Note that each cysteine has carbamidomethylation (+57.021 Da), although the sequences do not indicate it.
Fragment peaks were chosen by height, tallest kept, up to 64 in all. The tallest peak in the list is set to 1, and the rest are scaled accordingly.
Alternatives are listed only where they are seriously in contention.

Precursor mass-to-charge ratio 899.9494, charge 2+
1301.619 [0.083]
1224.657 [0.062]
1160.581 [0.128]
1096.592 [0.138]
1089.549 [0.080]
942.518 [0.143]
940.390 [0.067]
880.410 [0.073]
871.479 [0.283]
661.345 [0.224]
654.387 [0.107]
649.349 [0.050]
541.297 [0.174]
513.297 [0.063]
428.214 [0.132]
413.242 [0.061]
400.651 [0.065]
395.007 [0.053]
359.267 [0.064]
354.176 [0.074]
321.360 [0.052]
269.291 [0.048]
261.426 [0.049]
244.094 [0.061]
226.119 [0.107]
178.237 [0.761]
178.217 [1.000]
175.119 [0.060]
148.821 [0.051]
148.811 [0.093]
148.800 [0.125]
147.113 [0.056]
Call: AVDPQQAM(ox)APIPAFGGGR (90%)
PTMs: oxidation on M8; Precursor mass error: +0.6 ppm; Explained intensity: 26%; Backbone bonds with an ion: 6 of 17; Protein: Small ribosomal subunit protein eS17z (RPS17A, P49205); Protein positions: 119-136; Taxon: Arabidopsis thaliana; Observed mass: 1797.884 Da; Specificity: one end was not made by the enzyme; Residues whose order the peaks leave open: A1-Q6, P10-I11, P12-G17
Peak labels: {"175.119": "y1", "354.176": "internal-PQQ", "661.345": "y7", "871.479": "y9", "942.518": "y10", "1089.549": "y11", "1096.592": "y12-CH4SO", "1160.581": "y12", "1224.657": "y13-CH4SO"}

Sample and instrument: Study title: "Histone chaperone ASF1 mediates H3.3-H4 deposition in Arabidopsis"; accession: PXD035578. Source species: Arabidopsis thaliana. The sample: strain: Col-0; method: IP-MS, 140 min gradient, Orbitrap. Protease used: trypsin. Fragment ions were generated by HCD.